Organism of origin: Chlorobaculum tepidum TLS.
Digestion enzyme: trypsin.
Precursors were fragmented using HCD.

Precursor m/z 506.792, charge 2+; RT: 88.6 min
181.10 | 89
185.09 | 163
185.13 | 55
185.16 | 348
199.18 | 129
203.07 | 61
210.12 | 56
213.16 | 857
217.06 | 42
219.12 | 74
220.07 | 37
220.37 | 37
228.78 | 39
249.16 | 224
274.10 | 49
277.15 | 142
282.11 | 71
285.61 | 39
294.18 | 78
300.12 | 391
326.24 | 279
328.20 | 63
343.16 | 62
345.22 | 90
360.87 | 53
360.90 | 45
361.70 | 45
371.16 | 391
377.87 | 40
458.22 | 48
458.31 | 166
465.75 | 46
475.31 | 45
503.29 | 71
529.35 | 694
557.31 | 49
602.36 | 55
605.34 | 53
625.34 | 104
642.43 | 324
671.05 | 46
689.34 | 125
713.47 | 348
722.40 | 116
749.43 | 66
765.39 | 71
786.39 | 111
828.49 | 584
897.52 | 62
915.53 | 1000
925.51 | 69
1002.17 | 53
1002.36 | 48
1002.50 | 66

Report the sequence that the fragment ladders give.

The precursor ion at m/z 506.792 carries charge 2+, so its neutral mass is 1011.569 Da.

The y ladder begins at 19.018 (water plus a proton) and is read from the C-terminus:
y(n) 345.22: +326.20 = an unresolved gap
y(n) 458.31: +113.09 = L/I
y(n) 529.35: +71.04 = A
y(n) 642.43: +113.08 = L/I
y(n) 713.47: +71.04 = A
y(n) 828.49: +115.02 = D
y(n) 915.53: +87.04 = S
Final y -> MH+: 97.05 = P

b series read N-terminus first; origin at a proton (1.007):
b2 185.09: +184.08 = a gap that could be P + S
b3 300.12: +115.03 = D
b4 371.16: +71.04 = A

Partial sequence: PSDALAL(326.20 Da). Any L could be I.

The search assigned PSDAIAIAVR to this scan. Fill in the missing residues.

AVR accounts for the 326.20 gap (calc. 326.207).
Calculated mass 1011.571 Da; observed 1011.569 Da.

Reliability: 99%
Marked peaks: 185.09 b(2) | 185.13 internal-AI | 203.07 internal-SD | 274.10 internal-SDA | 282.11 b(3)-H2O | 300.12 b(3) | 328.20 y(3)-NH3 | 343.16 a(4) | 345.22 y(3) | 371.16 b(4) | 458.31 y(4) | 529.35 y(5) | 642.43 y(6) | 713.47 y(7) | 828.49 y(8) | 897.52 y(9)-H2O | 915.53 y(9)